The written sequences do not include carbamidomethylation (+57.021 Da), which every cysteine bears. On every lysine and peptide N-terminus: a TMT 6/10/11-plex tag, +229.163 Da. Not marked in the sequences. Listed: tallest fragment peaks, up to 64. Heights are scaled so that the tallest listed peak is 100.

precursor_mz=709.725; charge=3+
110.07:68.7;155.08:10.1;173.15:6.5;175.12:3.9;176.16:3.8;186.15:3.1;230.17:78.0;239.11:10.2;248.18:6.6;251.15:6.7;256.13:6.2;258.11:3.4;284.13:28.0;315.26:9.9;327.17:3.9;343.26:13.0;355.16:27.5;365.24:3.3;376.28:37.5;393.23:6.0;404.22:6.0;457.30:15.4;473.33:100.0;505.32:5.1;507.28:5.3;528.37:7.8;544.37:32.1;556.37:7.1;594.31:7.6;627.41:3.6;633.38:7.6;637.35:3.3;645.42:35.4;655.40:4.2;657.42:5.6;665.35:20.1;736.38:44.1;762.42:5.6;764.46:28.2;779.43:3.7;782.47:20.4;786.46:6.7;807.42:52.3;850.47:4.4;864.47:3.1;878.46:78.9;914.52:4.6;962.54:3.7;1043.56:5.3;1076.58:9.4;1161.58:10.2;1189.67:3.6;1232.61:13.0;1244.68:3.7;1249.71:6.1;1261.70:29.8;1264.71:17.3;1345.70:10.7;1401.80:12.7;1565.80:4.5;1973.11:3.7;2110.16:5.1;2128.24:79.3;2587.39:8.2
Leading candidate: YNSAAAAPGEALHTAPK, very high, 99%
PTMs: only the fixed ones
Elemental formula: C89[13C]8H153N23[15N]2O28
Theoretical neutral mass: 2126.1526 Da
Intensity explained: 71%
Cleavages seen: 14 of 16
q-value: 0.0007
Protein: Iroquois-class homeodomain protein IRX-2 (IRX2, Q9BZI1)
Protein positions: 410-426
Taxon: Homo sapiens
Peak annotations: 473.33 [y2] | 878.46 [b7] | 230.17 [tag ion] | 110.07 [imm H] | 807.42 [b6] | 736.38 [b5] | 376.28 [y1] | 645.42 [y4] | 544.37 [y3] | 764.46 [y5-H2O] | 284.13 [PGE internal] | 355.16 [APGE internal] | 782.47 [y5] | 665.35 [b4] | 1232.61 [b11] | 1345.70 [b12] | 1161.58 [b10] | 239.11 [HT internal] | 155.08 [PG internal] | 594.31 [b3] | 251.15 [LH internal] | 1249.71 [y10] | 393.23 [b1] | 507.28 [b2] | 1565.80 [b14-H2O] | 850.47 [a7] | 779.43 [a6] | 627.41 [y4-H2O] | 258.11 [GEA internal] | 637.35 [a4] | 365.24 [a1]

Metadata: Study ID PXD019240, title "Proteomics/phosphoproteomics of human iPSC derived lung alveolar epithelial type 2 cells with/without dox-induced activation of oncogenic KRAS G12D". Source species: Homo sapiens. Recorded for this sample: strain: iPSC line with NKX2-1 GFP and SFTPC tdTomato reporters; material: iPSC-derived alveolar epithelial type 2 cells; genotype: doxycycline-inducible KRAS G12D in AAVS1; extract: whole proteome; tmt mix: doxycycline vs vehicle. Cleavage enzyme: trypsin. The spectra were recorded on Q Exactive HF-X. Fragment peaks have been charge-reduced to 1+ wherever their charge could be determined.